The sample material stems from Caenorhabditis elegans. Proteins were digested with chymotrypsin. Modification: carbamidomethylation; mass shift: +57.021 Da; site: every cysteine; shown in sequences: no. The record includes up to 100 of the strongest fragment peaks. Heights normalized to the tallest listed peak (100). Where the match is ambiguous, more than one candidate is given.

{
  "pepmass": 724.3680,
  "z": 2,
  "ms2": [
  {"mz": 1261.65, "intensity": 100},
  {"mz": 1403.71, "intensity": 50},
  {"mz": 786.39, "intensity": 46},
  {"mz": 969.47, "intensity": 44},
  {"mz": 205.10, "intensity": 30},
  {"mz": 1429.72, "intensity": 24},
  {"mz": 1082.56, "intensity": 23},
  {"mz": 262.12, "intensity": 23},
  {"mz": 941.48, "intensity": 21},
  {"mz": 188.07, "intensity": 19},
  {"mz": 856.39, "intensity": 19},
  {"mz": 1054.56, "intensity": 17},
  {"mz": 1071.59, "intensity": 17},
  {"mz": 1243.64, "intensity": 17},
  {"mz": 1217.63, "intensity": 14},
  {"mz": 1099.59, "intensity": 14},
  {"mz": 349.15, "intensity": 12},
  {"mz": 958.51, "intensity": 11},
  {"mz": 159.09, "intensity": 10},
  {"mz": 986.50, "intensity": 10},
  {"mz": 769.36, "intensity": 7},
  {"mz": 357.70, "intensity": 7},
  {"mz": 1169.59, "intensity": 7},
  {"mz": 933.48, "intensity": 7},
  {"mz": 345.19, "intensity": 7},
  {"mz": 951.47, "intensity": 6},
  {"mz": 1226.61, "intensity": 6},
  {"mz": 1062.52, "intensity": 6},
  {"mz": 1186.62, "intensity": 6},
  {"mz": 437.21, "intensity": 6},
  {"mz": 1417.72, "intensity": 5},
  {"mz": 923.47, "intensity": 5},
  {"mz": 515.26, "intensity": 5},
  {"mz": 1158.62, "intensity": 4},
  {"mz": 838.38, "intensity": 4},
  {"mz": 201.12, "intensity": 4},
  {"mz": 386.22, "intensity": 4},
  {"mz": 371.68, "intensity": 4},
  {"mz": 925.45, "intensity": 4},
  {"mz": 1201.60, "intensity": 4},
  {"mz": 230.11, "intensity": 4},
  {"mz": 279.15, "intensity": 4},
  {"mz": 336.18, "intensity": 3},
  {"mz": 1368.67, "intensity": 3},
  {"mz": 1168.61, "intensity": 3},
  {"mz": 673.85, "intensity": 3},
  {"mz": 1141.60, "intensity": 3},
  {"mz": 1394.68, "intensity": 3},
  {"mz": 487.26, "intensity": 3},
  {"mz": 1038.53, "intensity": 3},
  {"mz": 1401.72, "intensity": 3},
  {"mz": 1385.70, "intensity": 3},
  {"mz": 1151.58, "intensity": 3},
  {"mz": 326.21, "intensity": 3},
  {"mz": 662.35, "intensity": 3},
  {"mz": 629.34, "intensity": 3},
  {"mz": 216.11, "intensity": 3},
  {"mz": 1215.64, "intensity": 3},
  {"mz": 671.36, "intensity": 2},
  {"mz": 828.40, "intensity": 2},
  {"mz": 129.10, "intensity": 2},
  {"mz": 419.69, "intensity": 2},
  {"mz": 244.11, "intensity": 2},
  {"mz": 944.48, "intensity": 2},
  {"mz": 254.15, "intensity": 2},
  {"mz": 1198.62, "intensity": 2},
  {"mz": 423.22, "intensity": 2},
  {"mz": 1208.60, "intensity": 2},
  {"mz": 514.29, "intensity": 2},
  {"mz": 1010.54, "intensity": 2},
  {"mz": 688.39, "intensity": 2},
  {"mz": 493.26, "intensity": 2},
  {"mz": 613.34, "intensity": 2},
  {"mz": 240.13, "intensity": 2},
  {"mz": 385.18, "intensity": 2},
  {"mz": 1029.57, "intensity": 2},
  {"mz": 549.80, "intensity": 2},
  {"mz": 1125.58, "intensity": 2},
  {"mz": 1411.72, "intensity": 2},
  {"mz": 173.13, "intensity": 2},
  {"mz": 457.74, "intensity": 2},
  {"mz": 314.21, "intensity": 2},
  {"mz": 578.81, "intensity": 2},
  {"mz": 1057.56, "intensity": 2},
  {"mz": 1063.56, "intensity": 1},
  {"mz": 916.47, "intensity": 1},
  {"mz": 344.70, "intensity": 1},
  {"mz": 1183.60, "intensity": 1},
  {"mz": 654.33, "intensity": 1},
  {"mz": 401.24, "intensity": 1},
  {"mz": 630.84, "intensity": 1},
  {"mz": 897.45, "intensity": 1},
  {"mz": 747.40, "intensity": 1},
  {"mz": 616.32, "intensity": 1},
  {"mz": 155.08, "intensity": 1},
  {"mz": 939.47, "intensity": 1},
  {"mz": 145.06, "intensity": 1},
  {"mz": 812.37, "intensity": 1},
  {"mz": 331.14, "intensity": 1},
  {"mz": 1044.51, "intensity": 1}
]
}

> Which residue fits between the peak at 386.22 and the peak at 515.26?
The residue matching the gap of 129.04 is glutamate (E), residue mass 129.04.

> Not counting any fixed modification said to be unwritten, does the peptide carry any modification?
No, none to report.

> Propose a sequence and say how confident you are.
TQRERDSLISGW
Estimated confidence: firm, 99%

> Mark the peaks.
205.10: y1+ +W
262.12: y2+ +G
349.15: y3+ +S
662.35: y6+ +SLI
933.48: y8+ +RD
1062.52: y9+ +E
673.85: y11++ +QR
230.11: b2+ +TQ
386.22: b3+ +R
515.26: b4+ +E
671.36: b5+ +R
786.39: b6+ +D
437.21: b7++ +S
986.50: b8+ +L
1099.59: b9+ +I
1186.62: b10+ +S
1243.64: b11+ +G
244.11: y2-H2O+
331.14: y3-H2O+
1044.51: y9-H2O+
1201.60: y10-NH3+
654.33: b5-NH3+
769.36: b6-NH3+
385.18: b6-NH3++
856.39: b7-NH3+
969.47: b8-NH3+
1082.56: b9-NH3+
1168.61: b10-H2O+
1169.59: b10-NH3+
1226.61: b11-NH3+
487.26: a4+
958.51: a8+
1071.59: a9+
1158.62: a10+
1215.64: a11+
145.06: SG internal
173.13: SL-CO internal
201.12: SL internal
314.21: SLI internal
401.24: SLIS internal
159.09: imm. W

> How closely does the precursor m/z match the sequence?
-0.1 ppm, based on a calculated m/z of 724.3680.

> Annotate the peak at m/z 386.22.
The ion b3+ accounts for m/z 386.22: the first 3 residues (TQR), charge 1+.

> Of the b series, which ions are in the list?
b2, b3, b4, b5, b6, b7, b8, b9, b10 and b11.

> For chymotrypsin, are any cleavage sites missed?
Missed sites: 1, after L8.